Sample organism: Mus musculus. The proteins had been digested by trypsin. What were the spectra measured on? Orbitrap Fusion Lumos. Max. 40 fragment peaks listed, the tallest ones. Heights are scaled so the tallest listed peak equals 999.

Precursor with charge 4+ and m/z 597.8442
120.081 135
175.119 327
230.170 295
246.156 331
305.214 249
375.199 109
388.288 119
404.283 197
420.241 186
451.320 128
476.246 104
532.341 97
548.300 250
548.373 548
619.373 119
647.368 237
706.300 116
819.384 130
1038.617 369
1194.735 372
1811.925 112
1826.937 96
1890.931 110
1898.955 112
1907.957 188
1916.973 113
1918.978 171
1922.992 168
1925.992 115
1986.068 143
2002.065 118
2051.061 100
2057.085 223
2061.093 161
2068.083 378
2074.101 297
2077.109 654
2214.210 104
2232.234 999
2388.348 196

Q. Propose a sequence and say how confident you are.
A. [TMTpro]-VQTEK[TMTpro]EEK[TMTpro]EEAR
ID confidence: high, 99%

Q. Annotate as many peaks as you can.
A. 175.12 y1; 246.16 y2; 305.21 whole tag; 375.20 y3; 404.28 b1; 532.34 b2; 1194.74 b5; 2388.35 precursor